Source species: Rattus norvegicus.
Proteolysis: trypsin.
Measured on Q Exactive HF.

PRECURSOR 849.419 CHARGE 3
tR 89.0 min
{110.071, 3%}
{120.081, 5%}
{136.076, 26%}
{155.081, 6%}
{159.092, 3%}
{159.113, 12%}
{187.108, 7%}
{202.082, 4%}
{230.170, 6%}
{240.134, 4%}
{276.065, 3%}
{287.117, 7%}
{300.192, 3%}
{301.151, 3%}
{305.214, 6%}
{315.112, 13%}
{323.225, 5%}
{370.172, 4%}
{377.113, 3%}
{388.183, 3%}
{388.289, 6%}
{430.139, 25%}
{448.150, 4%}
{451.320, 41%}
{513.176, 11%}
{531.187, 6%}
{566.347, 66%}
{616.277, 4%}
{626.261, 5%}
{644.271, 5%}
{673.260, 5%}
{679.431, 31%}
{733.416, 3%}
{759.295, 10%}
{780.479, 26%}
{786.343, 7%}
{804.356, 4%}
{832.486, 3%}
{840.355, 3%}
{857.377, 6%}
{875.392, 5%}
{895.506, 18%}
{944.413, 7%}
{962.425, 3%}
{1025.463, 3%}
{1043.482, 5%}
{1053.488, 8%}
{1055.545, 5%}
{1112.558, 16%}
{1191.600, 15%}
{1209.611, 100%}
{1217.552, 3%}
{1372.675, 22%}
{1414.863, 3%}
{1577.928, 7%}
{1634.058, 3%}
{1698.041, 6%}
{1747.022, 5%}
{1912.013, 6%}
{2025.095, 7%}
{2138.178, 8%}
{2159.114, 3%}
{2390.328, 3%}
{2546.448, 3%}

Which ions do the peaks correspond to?
451.32 y1 +K[+304.2071]
566.35 y2 +D
679.43 y3 +L
780.48 y4 +T
895.51 y5 +D
1055.55 y6 +C[+57.0215]
1112.56 y7 +G
1209.61 y8 +P
1372.68 y9 +Y
187.11 b2 +SV
301.15 b3 +N
388.18 b4 +S
804.36 b8
875.39 b9 +A
962.43 b10 +S
1191.60 y8-18
370.17 b4-18
673.26 b7-18
786.34 b8-18
857.38 b9-18
944.41 b10-18
1043.48 b11-18
159.11 a2
155.08 internal PG
202.08 internal NS
276.07 internal C[+57.0215]D
300.19 internal SVL
315.11 internal PGC[+57.0215]
377.11 internal C[+57.0215]DT
430.14 internal PGC[+57.0215]D
448.15 internal NSMD
531.19 internal PGC[+57.0215]DT
644.27 internal PGC[+57.0215]DTL
136.08 imm(Y)
305.21 whole tag

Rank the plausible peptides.
SVNSMDGLASVLYPGC[+57.0215]DTLDK[+304.2071] (firm, 99%)

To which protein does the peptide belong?
Fatty acid CoA ligase Acsl3 (Acsl3, Q63151), residues 70 to 90.

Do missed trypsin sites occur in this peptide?
The peptide contains none.

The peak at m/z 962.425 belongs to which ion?
Peak m/z 962.425 -> b10: the first 10 residues (SVNSMDGLAS), charge 1+.

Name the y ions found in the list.
y1, y2, y3, y4, y5, y6, y7, y8 and y9.